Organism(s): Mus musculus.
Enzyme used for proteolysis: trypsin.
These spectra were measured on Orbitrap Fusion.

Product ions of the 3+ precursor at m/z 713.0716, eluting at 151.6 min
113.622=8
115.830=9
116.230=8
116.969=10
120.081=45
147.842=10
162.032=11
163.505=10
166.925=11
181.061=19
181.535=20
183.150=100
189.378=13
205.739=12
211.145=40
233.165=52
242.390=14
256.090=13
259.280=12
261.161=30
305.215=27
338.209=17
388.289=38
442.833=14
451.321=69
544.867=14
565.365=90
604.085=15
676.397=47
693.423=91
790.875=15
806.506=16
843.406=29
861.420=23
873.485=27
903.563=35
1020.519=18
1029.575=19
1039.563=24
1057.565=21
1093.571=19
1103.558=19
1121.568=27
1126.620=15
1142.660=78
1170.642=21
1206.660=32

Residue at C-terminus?
Lysine, symbol K.

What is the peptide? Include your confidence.
LFLDRDLM[+15.9949]TLPIQNK[+304.2071]
Confidence in the match: high, 99%

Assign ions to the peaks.
immonium F = 120.08, internal LP-CO = 183.15, internal LP = 211.15, a2 = 233.17, b2 = 261.16, intact tag = 305.22, y1 = 451.32, y2 = 565.37, y3-NH3 = 676.40, y3 = 693.42, y4 = 806.51, b7 = 873.49, y5 = 903.56, b8 = 1020.52, b9-CH4SO = 1057.57, a9 = 1093.57, b9-H2O = 1103.56, b9 = 1121.57

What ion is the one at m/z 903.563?
Identity of m/z 903.563: y5 - the last 5 residues (PIQNK), charge 1+.

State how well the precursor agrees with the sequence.
The theoretical value, m/z 713.0719, yields a relative error of -0.4 ppm.

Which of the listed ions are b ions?
b2, b7, b8 and b9.

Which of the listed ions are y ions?
y1, y2, y3, y4 and y5.